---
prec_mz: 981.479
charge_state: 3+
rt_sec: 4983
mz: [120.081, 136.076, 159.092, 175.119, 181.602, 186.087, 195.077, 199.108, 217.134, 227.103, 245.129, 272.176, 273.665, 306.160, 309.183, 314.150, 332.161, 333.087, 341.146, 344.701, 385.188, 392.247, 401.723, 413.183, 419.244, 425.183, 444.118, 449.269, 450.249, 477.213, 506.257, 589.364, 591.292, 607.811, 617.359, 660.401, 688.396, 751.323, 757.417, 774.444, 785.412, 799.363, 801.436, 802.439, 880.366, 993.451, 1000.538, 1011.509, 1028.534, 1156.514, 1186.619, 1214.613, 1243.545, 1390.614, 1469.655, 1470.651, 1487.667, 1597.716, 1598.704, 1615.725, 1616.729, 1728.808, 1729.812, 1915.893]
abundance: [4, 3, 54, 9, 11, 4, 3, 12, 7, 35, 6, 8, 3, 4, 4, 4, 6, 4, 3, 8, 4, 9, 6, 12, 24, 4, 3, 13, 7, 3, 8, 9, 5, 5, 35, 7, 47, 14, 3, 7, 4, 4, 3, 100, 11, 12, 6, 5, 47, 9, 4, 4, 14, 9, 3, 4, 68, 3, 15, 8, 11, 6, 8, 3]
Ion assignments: 120.081 [F immonium]; 136.076 [Y immonium]; 159.092 [W immonium]; 175.119 [y1]; 186.087 [int. AN]; 199.108 [int. PE-CO]; 217.134 [int. PF-CO]; 227.103 [int. PE]; 245.129 [int. PF]; 306.160 [y2]; 314.150 [int. PFS-H2O]; 332.161 [int. PFS]; 333.087 [int. C[+57.0215]GD]; 341.146 [int. NPE]; 392.247 [b1]; 413.183 [int. PEW]; 419.244 [y3]; 449.269 [b2]; 589.364 [a4]; 591.292 [y5]; 617.359 [b4]; 660.401 [a5]; 688.396 [b5]; 751.323 [y6]; 774.444 [a6]; 785.412 [b6-NH3]; 799.363 [y13-H2O(2+)]; 802.439 [b6]; 880.366 [y7]; 993.451 [y8]; 1000.538 [a8]; 1011.509 [b8-NH3]; 1028.534 [b8]; 1156.514 [y9]; 1186.619 [a9]; 1214.613 [b9]; 1243.545 [y10]; 1390.614 [y11]; 1469.655 [y12-H2O]; 1470.651 [y12-NH3]; 1487.667 [y12]; 1597.716 [y13-H2O]; 1598.704 [y13-NH3]; 1615.725 [y13]; 1616.729 [y13 13C]; 1728.808 [y14]; 1729.812 [y14 13C]
Plausible peptides:
1. [+304.2071]-SGPAANPEWIQPFSYLEC[+57.0215]GDLMR - very strong
Mods: a TMTpro tag on the N-terminus and carbamidomethylation on C18
Elemental formula: C125[13C]7H197N31[15N]2O39S2
Explained intensity: 89%
Bonds covered: 19 of 22
Taxon: Mus musculus
Order not fixed by the main ion series: P3-A4, P7-E8, G19-D20

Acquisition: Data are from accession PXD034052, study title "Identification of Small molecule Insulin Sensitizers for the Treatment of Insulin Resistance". The sample under study is from Mus musculus. The proteins had been digested by trypsin. Mass spectrometer Orbitrap Eclipse, fragmentation HCD.